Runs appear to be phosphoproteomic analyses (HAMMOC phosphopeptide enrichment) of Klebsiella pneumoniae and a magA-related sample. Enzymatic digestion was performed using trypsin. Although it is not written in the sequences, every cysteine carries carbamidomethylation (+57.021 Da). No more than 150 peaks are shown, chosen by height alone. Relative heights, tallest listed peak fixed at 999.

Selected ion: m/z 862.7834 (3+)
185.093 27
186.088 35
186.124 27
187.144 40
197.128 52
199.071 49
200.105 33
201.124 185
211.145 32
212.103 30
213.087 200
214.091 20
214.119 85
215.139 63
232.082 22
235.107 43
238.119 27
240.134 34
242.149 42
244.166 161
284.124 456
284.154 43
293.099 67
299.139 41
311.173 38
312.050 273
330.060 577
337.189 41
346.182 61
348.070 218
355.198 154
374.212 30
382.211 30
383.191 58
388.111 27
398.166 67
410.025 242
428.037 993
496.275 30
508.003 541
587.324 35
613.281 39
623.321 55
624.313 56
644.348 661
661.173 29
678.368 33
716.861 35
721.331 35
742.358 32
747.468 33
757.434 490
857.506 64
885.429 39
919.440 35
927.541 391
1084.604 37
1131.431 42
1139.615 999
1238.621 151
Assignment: GVGVYFVSQNPADIPDAVLGQLGNR
Estimated confidence: probable
Precursor error: +1.8 ppm; Matched intensity: 40%; Bond coverage: 8 of 24; Precursor neutral mass: 2585.328 Da; Order taken from the database: G1-G3, V4-F6, V7-I14, P15-D16, A17-V18, Q21-L22, G23-R25
Assigned peaks:
mz,ion
1139.62,y11
644.35,y6
757.43,y7
284.12,int PAD
927.54,y9
214.12,b3
398.17,int NPAD
346.18,y3
383.19,int PDAV
623.32,b6
587.32,y5
496.28,int PDAVL
186.12,a3